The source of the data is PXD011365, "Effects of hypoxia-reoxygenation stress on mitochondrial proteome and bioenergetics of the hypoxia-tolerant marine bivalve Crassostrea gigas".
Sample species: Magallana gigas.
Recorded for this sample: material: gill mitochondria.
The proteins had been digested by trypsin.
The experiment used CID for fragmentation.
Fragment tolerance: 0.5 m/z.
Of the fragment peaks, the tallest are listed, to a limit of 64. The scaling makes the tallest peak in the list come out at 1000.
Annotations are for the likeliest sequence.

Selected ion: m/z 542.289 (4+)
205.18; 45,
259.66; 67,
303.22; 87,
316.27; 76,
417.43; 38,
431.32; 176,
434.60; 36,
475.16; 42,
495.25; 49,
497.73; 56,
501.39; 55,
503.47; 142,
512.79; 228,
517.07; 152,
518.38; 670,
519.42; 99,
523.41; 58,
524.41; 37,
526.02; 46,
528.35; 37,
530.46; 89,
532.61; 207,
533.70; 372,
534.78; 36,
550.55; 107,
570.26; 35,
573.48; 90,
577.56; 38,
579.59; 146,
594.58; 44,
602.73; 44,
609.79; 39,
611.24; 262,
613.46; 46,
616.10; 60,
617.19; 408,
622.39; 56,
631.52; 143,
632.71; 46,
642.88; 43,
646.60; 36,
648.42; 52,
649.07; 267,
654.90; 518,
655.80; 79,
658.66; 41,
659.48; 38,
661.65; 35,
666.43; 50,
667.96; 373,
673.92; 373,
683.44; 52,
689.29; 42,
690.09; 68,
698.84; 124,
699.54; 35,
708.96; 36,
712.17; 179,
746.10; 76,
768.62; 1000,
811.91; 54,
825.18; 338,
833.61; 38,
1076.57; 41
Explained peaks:
| m/z | ion |
|---|---|
| 303.22 | y_2 +QR |
| 431.32 | y_3 +Q |
| 518.38 | y_4 +S |
| 631.52 | y_5 +L |
| 617.19 | y_15+++ |
| 654.90 | y_16+++ +I |
| 673.92 | y_17+++ +G |
| 205.18 | b_2 +FG |
| 833.61 | b_7 |
| 1076.57 | b_9 +QD |
| 712.17 | b_12++ +KFA |
| 768.62 | b_13++ +L |
| 512.79 | b_13+++ |
| 825.18 | b_14++ +L |
| 550.55 | b_14+++ |
| 579.59 | b_15+++ +S |
| 613.46 | y_5-H2O |
| 611.24 | y_15-H2O+++ |
| 519.42 | y_4 iso1 |
| 632.71 | y_5 iso1 |
Best hit: FGITREEQDKFALLSQQR, confident, 99%
Molecular formula: C95H152N28O30; Monoisotopic mass: 2165.1229 Da; Share of listed intensity explained: 59%; Order not shown by the fragments: T4-E7, Q8-D9, K10-A12, Q17-R18